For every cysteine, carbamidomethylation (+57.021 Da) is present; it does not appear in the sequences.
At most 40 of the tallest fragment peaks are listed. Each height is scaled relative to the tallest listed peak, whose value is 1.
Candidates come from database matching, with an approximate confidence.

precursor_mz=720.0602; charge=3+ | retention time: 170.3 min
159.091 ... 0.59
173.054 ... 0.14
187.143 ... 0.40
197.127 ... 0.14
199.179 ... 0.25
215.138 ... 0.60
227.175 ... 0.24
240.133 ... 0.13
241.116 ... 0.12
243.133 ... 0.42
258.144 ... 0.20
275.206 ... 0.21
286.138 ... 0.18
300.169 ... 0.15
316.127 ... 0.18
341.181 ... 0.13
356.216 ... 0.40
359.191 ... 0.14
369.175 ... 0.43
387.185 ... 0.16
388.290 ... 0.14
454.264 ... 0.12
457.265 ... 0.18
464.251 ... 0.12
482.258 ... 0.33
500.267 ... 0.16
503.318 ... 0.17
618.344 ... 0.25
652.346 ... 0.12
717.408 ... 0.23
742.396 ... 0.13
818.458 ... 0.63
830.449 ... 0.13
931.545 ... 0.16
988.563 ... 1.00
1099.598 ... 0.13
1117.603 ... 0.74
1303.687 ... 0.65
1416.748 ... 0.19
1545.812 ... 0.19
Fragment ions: y2 +KK at 275.206, y3 +I at 388.290, y4 +D at 503.318, y5 +D at 618.344, y6 +V at 717.408, y7 +T at 818.458, y8 +L at 931.545, y9 +G at 988.563, y10 +E at 1117.603, y11 +W at 1303.687, y11^2+ at 652.346, y12 +L at 1416.748, y13 +E at 1545.812, b2 +N(deam)G at 173.054, b3 +L at 286.138, b4 +T at 387.185, b5 +L at 500.267, b7 +IE at 742.396, y8-H2O^2+ at 457.265, y10-H2O at 1099.598, b4-H2O at 369.175, b5-H2O at 482.258, a3 at 258.144, a4 at 359.191, int. LT-CO at 187.143, int. LT-H2O at 197.127, int. LI-CO at 199.179, int. LT at 215.138, int. LI at 227.175, int. IE at 243.133, int. LW at 300.169, int. WE at 316.127, int. LIE at 356.216, imm(W) at 159.091
Top hit: N(deam)GLTLIELWEGLTVDDIKK
Posterior probability: 0.98
Modified residues: deamidation on N1
Calculated mass: 2157.1569 Da
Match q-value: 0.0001
Neutral mass: 2157.159 Da

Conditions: This sample is of Mus musculus origin. Recorded for this sample: treatment: proximity labeling with Lamp1 bait. Enzyme used for proteolysis: trypsin. The fragmentation method was HCD, and the measurements were made on Q Exactive.